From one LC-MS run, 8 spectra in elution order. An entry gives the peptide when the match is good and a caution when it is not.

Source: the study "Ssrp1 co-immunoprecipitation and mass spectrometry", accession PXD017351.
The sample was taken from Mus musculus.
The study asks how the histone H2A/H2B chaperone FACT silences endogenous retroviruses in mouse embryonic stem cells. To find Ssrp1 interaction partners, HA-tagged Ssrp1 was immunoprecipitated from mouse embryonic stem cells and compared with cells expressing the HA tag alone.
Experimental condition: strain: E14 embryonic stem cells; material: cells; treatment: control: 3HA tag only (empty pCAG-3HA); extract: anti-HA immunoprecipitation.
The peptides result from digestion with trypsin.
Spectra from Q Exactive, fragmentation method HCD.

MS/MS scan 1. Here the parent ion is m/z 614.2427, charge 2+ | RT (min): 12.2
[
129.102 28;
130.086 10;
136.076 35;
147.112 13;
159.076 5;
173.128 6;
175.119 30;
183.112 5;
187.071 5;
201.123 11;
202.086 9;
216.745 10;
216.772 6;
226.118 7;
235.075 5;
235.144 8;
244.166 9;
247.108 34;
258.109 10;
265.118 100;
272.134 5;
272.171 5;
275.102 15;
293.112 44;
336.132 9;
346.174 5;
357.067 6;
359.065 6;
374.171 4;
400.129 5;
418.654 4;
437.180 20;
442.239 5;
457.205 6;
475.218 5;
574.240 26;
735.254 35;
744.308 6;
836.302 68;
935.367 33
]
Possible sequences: {"EYVTC[+58.0055]HTC[+58.0055]R": "90%"}
Fragment annotation:
[
129.102 28 [n/a];
130.086 10 [n/a];
136.076 35 [Y immonium];
147.112 13 [n/a];
159.076 5 [n/a];
173.128 6 [int(VT-CO)];
175.119 30 [y1];
183.112 5 [int(VT-H2O)];
187.071 5 [n/a];
201.123 11 [int(VT)];
202.086 9 [n/a];
216.745 10 [n/a];
216.772 6 [n/a];
226.118 7 [n/a];
235.075 5 [n/a];
235.144 8 [n/a];
244.166 9 [n/a];
247.108 34 [n/a];
258.109 10 [n/a];
265.118 100 [a2];
272.134 5 [n/a];
272.171 5 [n/a];
275.102 15 [b2-H2O];
293.112 44 [b2];
336.132 9 [y2];
346.174 5 [n/a];
357.067 6 [n/a];
359.065 6 [n/a];
374.171 4 [b3-H2O];
400.129 5 [int(TC[+58.0055]H)];
418.654 4 [y6^2];
437.180 20 [y3];
442.239 5 [n/a];
457.205 6 [n/a];
475.218 5 [b4-H2O];
574.240 26 [y4];
735.254 35 [y5];
744.308 6 [n/a];
836.302 68 [y6];
935.367 33 [y7]
]

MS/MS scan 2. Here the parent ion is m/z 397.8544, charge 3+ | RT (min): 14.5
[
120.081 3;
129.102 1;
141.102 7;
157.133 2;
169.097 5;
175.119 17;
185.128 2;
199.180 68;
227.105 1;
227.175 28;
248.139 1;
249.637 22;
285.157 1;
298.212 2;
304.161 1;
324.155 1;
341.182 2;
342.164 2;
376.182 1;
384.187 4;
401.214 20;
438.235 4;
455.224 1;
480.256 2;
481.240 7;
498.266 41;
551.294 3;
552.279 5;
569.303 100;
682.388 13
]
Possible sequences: {"C[+58.0055]KHFELGGDK": "60%"}
Fragment annotation:
[
120.081 3 [F immonium];
129.102 1 [y1-H2O];
141.102 7 [n/a];
157.133 2 [n/a];
169.097 5 [n/a];
175.119 17 [n/a];
185.128 2 [n/a];
199.180 68 [n/a];
227.105 1 [n/a];
227.175 28 [n/a];
248.139 1 [n/a];
249.637 22 [n/a];
285.157 1 [n/a];
298.212 2 [n/a];
304.161 1 [n/a];
324.155 1 [n/a];
341.182 2 [n/a];
342.164 2 [n/a];
376.182 1 [y4];
384.187 4 [n/a];
401.214 20 [n/a];
438.235 4 [n/a];
455.224 1 [n/a];
480.256 2 [n/a];
481.240 7 [n/a];
498.266 41 [n/a];
551.294 3 [n/a];
552.279 5 [n/a];
569.303 100 [n/a];
682.388 13 [n/a]
]
Likely also present: IIAPPER (2+), giving 175.119: y1; 227.175: b2; 298.212: b3; 304.161: y2; 401.214: y3; 498.266: y4; 569.303: y5; 682.388: y6

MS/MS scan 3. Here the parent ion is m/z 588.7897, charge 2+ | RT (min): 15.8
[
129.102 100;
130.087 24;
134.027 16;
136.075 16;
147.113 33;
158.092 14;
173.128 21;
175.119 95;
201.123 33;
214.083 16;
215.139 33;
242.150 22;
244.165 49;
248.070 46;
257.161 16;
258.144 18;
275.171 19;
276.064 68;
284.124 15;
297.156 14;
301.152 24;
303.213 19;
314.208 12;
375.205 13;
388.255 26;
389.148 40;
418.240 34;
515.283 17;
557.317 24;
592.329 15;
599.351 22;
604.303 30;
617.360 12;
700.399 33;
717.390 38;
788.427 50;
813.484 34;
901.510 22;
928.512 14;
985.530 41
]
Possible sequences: {"NC[+58.0055]LALADDRK": "90%"}
Fragment annotation:
[
129.102 100 [y1-H2O];
130.087 24 [y1-NH3];
134.027 16 [n/a];
136.075 16 [n/a];
147.113 33 [y1];
158.092 14 [n/a];
173.128 21 [n/a];
175.119 95 [n/a];
201.123 33 [n/a];
214.083 16 [n/a];
215.139 33 [n/a];
242.150 22 [n/a];
244.165 49 [n/a];
248.070 46 [a2];
257.161 16 [n/a];
258.144 18 [n/a];
275.171 19 [n/a];
276.064 68 [b2];
284.124 15 [n/a];
297.156 14 [n/a];
301.152 24 [n/a];
303.213 19 [y2];
314.208 12 [n/a];
375.205 13 [n/a];
388.255 26 [n/a];
389.148 40 [b3];
418.240 34 [y3];
515.283 17 [n/a];
557.317 24 [n/a];
592.329 15 [n/a];
599.351 22 [n/a];
604.303 30 [y5];
617.360 12 [n/a];
700.399 33 [n/a];
717.390 38 [y6];
788.427 50 [y7];
813.484 34 [n/a];
901.510 22 [y8];
928.512 14 [n/a];
985.530 41 [n/a]
]

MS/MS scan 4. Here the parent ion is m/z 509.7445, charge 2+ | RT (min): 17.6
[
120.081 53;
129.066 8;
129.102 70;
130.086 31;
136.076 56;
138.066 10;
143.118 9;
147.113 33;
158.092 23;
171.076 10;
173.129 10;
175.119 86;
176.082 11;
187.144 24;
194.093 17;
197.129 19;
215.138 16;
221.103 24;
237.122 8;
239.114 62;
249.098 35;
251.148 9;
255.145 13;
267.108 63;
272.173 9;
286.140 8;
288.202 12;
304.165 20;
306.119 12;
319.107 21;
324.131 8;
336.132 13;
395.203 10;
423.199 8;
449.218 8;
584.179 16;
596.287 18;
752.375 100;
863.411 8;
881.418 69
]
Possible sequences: {"HEGVFIC[+58.0055]R": "90%"}
Fragment annotation:
[
120.081 53 [F immonium];
129.066 8 [n/a];
129.102 70 [n/a];
130.086 31 [n/a];
136.076 56 [n/a];
138.066 10 [n/a];
143.118 9 [n/a];
147.113 33 [n/a];
158.092 23 [y1-NH3];
171.076 10 [n/a];
173.129 10 [n/a];
175.119 86 [y1];
176.082 11 [n/a];
187.144 24 [n/a];
194.093 17 [n/a];
197.129 19 [n/a];
215.138 16 [n/a];
221.103 24 [n/a];
237.122 8 [n/a];
239.114 62 [a2];
249.098 35 [b2-H2O];
251.148 9 [n/a];
255.145 13 [n/a];
267.108 63 [b2];
272.173 9 [n/a];
286.140 8 [int(EGV)];
288.202 12 [n/a];
304.165 20 [int(GVF)];
306.119 12 [b3-H2O];
319.107 21 [y2-NH3];
324.131 8 [b3];
336.132 13 [y2];
395.203 10 [a4];
423.199 8 [b4];
449.218 8 [y3];
584.179 16 [n/a];
596.287 18 [y4];
752.375 100 [y6];
863.411 8 [y7-H2O];
881.418 69 [y7]
]

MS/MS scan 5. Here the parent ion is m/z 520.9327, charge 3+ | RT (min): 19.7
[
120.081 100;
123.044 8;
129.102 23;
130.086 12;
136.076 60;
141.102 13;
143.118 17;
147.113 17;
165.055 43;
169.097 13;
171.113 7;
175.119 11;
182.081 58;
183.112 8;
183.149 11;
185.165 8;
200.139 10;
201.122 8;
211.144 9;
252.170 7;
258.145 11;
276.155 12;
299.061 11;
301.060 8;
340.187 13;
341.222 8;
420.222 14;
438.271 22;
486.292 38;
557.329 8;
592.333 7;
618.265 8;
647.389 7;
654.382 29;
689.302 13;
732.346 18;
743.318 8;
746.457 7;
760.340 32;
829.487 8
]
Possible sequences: {"C[+58.0055]RVNSAAFPAPIEK": "90%"}
Fragment annotation:
[
120.081 100 [F immonium];
123.044 8 [n/a];
129.102 23 [y1-H2O];
130.086 12 [y1-NH3];
136.076 60 [n/a];
141.102 13 [n/a];
143.118 17 [n/a];
147.113 17 [y1];
165.055 43 [n/a];
169.097 13 [n/a];
171.113 7 [n/a];
175.119 11 [n/a];
182.081 58 [n/a];
183.112 8 [n/a];
183.149 11 [n/a];
185.165 8 [n/a];
200.139 10 [n/a];
201.122 8 [n/a];
211.144 9 [n/a];
252.170 7 [n/a];
258.145 11 [y2-H2O];
276.155 12 [y2];
299.061 11 [n/a];
301.060 8 [n/a];
340.187 13 [int(PIE)];
341.222 8 [n/a];
420.222 14 [n/a];
438.271 22 [n/a];
486.292 38 [y4];
557.329 8 [y5];
592.333 7 [n/a];
618.265 8 [b5];
647.389 7 [n/a];
654.382 29 [y6];
689.302 13 [b6];
732.346 18 [a7];
743.318 8 [b7-NH3];
746.457 7 [n/a];
760.340 32 [b7];
829.487 8 [n/a]
]

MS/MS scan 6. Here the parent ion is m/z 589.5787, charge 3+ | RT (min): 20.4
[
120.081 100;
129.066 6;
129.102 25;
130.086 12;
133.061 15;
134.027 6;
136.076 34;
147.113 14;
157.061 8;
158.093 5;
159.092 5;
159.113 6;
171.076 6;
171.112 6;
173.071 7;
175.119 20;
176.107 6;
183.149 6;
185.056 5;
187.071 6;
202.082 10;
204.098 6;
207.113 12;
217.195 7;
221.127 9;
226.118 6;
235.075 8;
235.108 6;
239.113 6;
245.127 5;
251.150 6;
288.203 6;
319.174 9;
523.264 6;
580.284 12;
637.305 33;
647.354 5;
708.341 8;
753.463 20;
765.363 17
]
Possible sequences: {"FSSC[+58.0055]GGGGGSFGAGGGFGSR": "90%"}
Fragment annotation:
[
120.081 100 [F immonium];
129.066 6 [int(GA)];
129.102 25 [n/a];
130.086 12 [n/a];
133.061 15 [n/a];
134.027 6 [n/a];
136.076 34 [n/a];
147.113 14 [n/a];
157.061 8 [n/a];
158.093 5 [y1-NH3];
159.092 5 [n/a];
159.113 6 [n/a];
171.076 6 [n/a];
171.112 6 [n/a];
173.071 7 [n/a];
175.119 20 [y1];
176.107 6 [n/a];
183.149 6 [n/a];
185.056 5 [n/a];
187.071 6 [n/a];
202.082 10 [int(GGS)];
204.098 6 [n/a];
207.113 12 [a2];
217.195 7 [n/a];
221.127 9 [n/a];
226.118 6 [n/a];
235.075 8 [n/a];
235.108 6 [b2];
239.113 6 [n/a];
245.127 5 [y2-NH3];
251.150 6 [n/a];
288.203 6 [n/a];
319.174 9 [y3];
523.264 6 [y5];
580.284 12 [y6];
637.305 33 [y7];
647.354 5 [n/a];
708.341 8 [y8];
753.463 20 [n/a];
765.363 17 [y9]
]

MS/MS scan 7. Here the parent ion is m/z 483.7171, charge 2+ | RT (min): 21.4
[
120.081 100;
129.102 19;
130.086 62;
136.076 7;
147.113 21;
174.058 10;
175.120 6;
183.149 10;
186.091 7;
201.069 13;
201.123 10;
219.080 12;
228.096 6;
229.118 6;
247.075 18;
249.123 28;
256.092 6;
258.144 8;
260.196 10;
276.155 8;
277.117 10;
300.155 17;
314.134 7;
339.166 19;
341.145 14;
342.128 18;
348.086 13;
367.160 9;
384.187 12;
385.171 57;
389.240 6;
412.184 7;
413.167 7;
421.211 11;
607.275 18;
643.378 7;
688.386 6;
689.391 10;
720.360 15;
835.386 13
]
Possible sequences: {"MDLGEC[+58.0055]LK": "90%"}
Fragment annotation:
[
120.081 100 [n/a];
129.102 19 [y1-H2O];
130.086 62 [y1-NH3];
136.076 7 [n/a];
147.113 21 [y1];
174.058 10 [n/a];
175.120 6 [n/a];
183.149 10 [n/a];
186.091 7 [n/a];
201.069 13 [n/a];
201.123 10 [n/a];
219.080 12 [a2];
228.096 6 [n/a];
229.118 6 [n/a];
247.075 18 [b2];
249.123 28 [n/a];
256.092 6 [n/a];
258.144 8 [n/a];
260.196 10 [y2];
276.155 8 [n/a];
277.117 10 [n/a];
300.155 17 [int(LGE)];
314.134 7 [n/a];
339.166 19 [n/a];
341.145 14 [n/a];
342.128 18 [n/a];
348.086 13 [int(GEC[+58.0055])];
367.160 9 [n/a];
384.187 12 [n/a];
385.171 57 [n/a];
389.240 6 [n/a];
412.184 7 [n/a];
413.167 7 [n/a];
421.211 11 [y3];
607.275 18 [y5];
643.378 7 [n/a];
688.386 6 [n/a];
689.391 10 [n/a];
720.360 15 [y6];
835.386 13 [y7]
]

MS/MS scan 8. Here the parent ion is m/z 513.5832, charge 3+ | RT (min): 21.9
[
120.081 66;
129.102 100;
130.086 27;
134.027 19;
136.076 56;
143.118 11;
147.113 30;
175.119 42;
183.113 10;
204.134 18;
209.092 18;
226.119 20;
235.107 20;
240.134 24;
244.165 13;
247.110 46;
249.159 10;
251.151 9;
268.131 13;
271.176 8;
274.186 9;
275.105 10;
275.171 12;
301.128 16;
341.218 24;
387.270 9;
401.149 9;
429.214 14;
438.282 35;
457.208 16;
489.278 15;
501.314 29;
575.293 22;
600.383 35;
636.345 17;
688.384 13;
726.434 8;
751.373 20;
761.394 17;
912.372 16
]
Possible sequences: {"DKADFC[+58.0055]IIHYAGK": "90%"}
Fragment annotation:
[
120.081 66 [F immonium];
129.102 100 [y1-H2O];
130.086 27 [y1-NH3];
134.027 19 [n/a];
136.076 56 [Y immonium];
143.118 11 [n/a];
147.113 30 [y1];
175.119 42 [n/a];
183.113 10 [n/a];
204.134 18 [y2];
209.092 18 [n/a];
226.119 20 [b2-H2O];
235.107 20 [n/a];
240.134 24 [n/a];
244.165 13 [n/a];
247.110 46 [n/a];
249.159 10 [n/a];
251.151 9 [n/a];
268.131 13 [n/a];
271.176 8 [n/a];
274.186 9 [n/a];
275.105 10 [n/a];
275.171 12 [y3];
301.128 16 [n/a];
341.218 24 [n/a];
387.270 9 [n/a];
401.149 9 [n/a];
429.214 14 [n/a];
438.282 35 [n/a];
457.208 16 [n/a];
489.278 15 [n/a];
501.314 29 [n/a];
575.293 22 [y5];
600.383 35 [n/a];
636.345 17 [n/a];
688.384 13 [y6];
726.434 8 [n/a];
751.373 20 [n/a];
761.394 17 [n/a];
912.372 16 [n/a]
]